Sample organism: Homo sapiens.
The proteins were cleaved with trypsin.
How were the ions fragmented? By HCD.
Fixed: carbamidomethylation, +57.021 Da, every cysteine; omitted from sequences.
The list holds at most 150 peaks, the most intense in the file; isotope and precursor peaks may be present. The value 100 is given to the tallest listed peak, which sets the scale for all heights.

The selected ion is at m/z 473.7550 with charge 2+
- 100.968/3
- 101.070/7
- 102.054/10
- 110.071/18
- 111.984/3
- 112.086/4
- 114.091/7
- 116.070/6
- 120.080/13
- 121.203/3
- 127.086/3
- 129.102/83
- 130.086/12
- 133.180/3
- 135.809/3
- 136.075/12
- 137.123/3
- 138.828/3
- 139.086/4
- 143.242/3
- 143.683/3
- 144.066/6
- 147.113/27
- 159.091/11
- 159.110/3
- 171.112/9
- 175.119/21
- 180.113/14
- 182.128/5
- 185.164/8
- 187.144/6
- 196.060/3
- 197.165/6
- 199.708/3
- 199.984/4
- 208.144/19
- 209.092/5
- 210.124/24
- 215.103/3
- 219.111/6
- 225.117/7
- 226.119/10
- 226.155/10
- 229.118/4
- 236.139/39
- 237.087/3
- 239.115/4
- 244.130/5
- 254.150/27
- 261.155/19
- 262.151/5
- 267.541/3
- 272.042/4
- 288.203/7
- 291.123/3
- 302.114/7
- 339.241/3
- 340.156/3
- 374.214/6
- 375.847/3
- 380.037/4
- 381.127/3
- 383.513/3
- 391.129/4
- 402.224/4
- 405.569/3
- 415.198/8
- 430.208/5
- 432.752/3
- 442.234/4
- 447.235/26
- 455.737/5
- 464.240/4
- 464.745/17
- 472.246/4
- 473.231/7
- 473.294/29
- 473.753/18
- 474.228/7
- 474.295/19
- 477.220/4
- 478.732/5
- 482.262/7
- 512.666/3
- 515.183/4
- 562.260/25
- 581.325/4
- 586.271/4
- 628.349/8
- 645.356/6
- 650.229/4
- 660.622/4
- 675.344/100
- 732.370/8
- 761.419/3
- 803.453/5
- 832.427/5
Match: (+42.01)-TKIDWNK - 99%
Mods: acetylation on the N-terminus
Elemental formula: C43H67N11O13
Calculated monoisotopic mass: 945.4920 Da
Cleavages seen: 6 of 6
Observed mass: 945.495 Da
Residues whose order the peaks leave open: none
Peaks accounted for:
mz,ion
147.113,y1
261.155,y2
447.235,y3
562.260,y4
675.344,y5
402.224,y6(2+)
144.066,b1
129.102,y1-H2O
130.086,y1-NH3
244.130,y2-NH3
430.208,y3-NH3
254.150,b2-H2O
482.262,b4-H2O
116.070,a1
464.745,precursor-H2O(2+)
473.753,precursor(2+)
415.198,int. IDW
159.091,W immonium